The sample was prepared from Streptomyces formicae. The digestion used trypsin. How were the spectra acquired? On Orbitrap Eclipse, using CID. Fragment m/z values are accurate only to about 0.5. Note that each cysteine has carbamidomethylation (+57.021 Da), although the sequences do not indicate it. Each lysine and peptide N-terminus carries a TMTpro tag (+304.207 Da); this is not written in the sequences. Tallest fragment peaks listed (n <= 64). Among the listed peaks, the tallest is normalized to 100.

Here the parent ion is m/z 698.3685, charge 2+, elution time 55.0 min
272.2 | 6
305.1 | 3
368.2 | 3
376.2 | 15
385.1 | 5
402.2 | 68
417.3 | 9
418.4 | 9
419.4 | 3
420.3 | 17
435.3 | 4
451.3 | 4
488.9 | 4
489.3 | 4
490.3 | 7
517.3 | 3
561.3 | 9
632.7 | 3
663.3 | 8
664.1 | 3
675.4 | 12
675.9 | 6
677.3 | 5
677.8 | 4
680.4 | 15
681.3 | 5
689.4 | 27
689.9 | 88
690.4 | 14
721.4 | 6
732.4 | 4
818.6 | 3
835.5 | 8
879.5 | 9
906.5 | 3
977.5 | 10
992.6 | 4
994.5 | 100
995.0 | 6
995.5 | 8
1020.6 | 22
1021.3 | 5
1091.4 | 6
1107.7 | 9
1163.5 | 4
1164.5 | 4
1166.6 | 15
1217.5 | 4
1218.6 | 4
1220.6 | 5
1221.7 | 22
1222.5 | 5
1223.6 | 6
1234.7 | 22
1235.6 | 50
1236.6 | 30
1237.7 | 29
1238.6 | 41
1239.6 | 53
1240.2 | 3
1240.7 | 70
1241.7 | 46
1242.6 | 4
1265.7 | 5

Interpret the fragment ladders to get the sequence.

The precursor, m/z 698.3685 with charge state 2+, has neutral mass 1394.722 Da.

y-ion ladder, read starting at the C-terminus, from H2O plus a proton (19.018):
y 402.2: +383.2 = an open gap
y 517.3: +115.1 = D
y 721.4: +204.1 = a gap that fits F + G, or G + M(+15.99) (order open)
y 835.5: +114.1 = N
y 906.5: +71.0 = A
y 1020.6: +114.1 = N
Delta (MH+ - last y): 375.1 = A with the terminal +304.21

Start at 1.007 (a proton) and follow the b series from the N-terminus:
b1 376.2: +375.2 = A with the terminal +304.21
b2 490.3: +114.1 = N
b3 561.3: +71.0 = A
b4 675.4: +114.1 = N
b5 732.4: +57.0 = G
b6 879.5: +147.1 = F
b7 994.5: +115.0 = D
b8 1107.7: +113.2 = L/I
b9 1221.7: +114.0 = N
Remainder from the last b ion to MH+ minus water: 156.0 = R

For the matched peptide, ANANGFDLNR, the calculated mass is 1394.723 Da. The mass differences alone cannot distinguish L from I.

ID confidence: 99%
Peaks accounted for: y3+ = 402.2, y4+ = 517.3, y6+ = 721.4, y7+ = 835.5, y8+ = 906.5, y9+ = 1020.6, b1+ = 376.2, b2+ = 490.3, b3+ = 561.3, b4+ = 675.4, b5+ = 732.4, b6+ = 879.5, b7+ = 994.5, b8+ = 1107.7, b9+ = 1221.7, y2-NH3+ = 272.2, b7-NH3+ = 977.5, parent-H2O++ = 689.9, b9+ M+1 = 1222.5